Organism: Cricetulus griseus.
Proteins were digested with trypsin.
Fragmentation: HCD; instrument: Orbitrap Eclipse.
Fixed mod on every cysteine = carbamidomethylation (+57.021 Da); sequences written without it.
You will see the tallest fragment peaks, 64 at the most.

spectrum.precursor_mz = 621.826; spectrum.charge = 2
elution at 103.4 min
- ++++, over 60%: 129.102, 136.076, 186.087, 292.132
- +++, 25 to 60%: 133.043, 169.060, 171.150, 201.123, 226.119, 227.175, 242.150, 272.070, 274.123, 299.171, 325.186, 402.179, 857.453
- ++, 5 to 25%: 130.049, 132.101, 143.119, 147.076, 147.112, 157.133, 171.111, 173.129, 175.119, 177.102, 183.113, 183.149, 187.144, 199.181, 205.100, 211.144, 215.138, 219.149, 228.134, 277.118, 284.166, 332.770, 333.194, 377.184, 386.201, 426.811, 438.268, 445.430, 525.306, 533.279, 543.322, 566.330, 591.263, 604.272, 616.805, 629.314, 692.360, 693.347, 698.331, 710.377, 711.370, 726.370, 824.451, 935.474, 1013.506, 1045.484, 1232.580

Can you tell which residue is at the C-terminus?
Leucine or isoleucine, i.e. L/I.

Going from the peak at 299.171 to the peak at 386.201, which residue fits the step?
Taking the difference yields 87.030, in agreement with serine (S), residue mass 87.032.

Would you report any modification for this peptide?
No, none.

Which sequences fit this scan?
#1 GQLSPQVLQCL 99%

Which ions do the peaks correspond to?
- y1, 132.101
- imm. C(cam), 133.043
- b2-NH3, 169.060
- b2, 186.087
- y2-H2O, 274.123
- y2, 292.132
- b3, 299.171
- PQV internal, 325.186
- b4, 386.201
- y3-H2O, 402.179
- PQVL internal, 438.268
- y4, 533.279
- PQVLQ internal, 566.330
- b7-NH3, 693.347
- b7, 710.377
- y7, 857.453

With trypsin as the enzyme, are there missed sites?
No missed cleavages.

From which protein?
GTPase Era, mitochondrial (Eral1, A0A8C2MAT4), residues 214 to 224; number of other genes with the same peptide: 1.

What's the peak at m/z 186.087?
The identity of the m/z 186.087 peak is b2: the first 2 residues (GQ), charge 1+.

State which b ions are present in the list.
b2, b3, b4 and b7.